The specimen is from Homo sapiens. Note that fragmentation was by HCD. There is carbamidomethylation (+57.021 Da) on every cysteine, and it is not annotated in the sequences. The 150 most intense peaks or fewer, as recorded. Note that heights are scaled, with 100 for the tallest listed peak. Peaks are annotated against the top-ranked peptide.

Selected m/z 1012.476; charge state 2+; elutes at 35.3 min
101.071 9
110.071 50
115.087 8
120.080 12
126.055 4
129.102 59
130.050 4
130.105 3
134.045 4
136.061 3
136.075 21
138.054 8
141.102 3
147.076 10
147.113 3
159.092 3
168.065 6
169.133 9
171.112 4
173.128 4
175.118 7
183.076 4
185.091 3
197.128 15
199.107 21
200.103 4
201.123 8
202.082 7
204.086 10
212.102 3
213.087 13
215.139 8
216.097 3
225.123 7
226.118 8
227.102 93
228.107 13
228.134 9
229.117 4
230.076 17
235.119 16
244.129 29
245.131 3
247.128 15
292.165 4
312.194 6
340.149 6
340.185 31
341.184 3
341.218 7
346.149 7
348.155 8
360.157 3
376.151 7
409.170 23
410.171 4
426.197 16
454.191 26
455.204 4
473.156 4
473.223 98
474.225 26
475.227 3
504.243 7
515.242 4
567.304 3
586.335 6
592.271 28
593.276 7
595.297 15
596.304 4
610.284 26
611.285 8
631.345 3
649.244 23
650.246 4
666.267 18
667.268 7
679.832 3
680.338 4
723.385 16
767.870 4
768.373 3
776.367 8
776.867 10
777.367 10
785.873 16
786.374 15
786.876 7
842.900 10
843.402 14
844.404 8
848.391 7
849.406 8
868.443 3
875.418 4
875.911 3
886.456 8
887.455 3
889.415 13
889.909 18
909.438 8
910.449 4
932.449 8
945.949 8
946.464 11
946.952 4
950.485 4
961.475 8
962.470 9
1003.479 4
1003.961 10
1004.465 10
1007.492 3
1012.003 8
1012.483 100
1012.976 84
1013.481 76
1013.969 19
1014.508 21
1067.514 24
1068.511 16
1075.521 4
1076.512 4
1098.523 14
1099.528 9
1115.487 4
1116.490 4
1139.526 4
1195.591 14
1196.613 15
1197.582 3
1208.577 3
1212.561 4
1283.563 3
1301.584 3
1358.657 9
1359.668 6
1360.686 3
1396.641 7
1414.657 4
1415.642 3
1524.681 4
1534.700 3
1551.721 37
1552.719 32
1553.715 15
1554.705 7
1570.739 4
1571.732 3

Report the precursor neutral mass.
That works out to 2022.937 Da: (m/z − 1.00728) × 2.

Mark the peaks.
134.045: y1 +D; 247.128: y2 +I; 473.223: y4 +PE; 610.284: y5 +H; 909.438: y7 +WI; 1067.514: y9 +GT; 1195.591: y10 +K; 1358.657: y11 +Y; 679.832: y11 2+; 1570.739: y13 +PD; 785.873: y13 2+; 842.900: y14 2+ +N; 225.123: b2 +(-17.03)-QI; 340.149: b3 +D; 454.191: b4 +N; 666.267: b6 +PD; 1115.487: b10; 1301.584: b11 +W; 1414.657: b12 +I; 1551.721: b13 +H; 776.367: b13 2+; 889.415: b15 2+ +PE; 945.949: b16 2+ +I; 229.117: y2-H2O; 455.204: y4-H2O; 592.271: y5-H2O; 776.867: y13-H2O 2+; 649.244: b6-NH3; 1283.563: b11-H2O; 1396.641: b12-H2O; 1534.700: b13-NH3; 197.128: a2; 426.197: a4; 1003.479: prec-H2O 2+; 1003.961: prec-NH3 2+; 185.091: PD-CO internal; 199.107: PE-CO internal; 202.082: DN-CO internal; 212.102: NP internal; 213.087: PD internal; 227.102: PE internal; 230.076: DN internal; 235.119: HP internal; 292.165: YK internal; 340.185: PEI internal; 376.151: PDY internal; 504.243: PDYK internal; 101.071: imm Q; 110.071: imm H; 136.075: imm Y; 159.092: imm W; 228.107: PE internal iso1; 474.225: y4 iso1; 475.227: y4 iso2; 593.276: y5-H2O iso1; 611.285: y5 iso1; 650.246: b6-NH3 iso1; 667.268: b6 iso1; 680.338: y11 2+ iso1; 777.367: y13-H2O 2+ iso1; 786.374: y13 2+ iso1; 786.876: y13 2+ iso2; 843.402: y14 2+ iso1; 889.909: b15 2+ iso1; 1004.465: prec-NH3 2+ iso1; 1068.511: y9 iso1; 1116.490: b10 iso1; 1359.668: y11 iso1; 1552.719: b13 iso1; 1553.715: b13 iso2; 1554.705: b13 iso3; 1571.732: y13 iso1

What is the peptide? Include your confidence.
* (-17.03)-QIDNPDYKGTWIHPEID (confidence 99%)

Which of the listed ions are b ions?
b2, b3, b4, b6, b10, b11, b12, b13, b15 and b16.

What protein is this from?
Calreticulin (CALR, P27797), residues 279 to 295.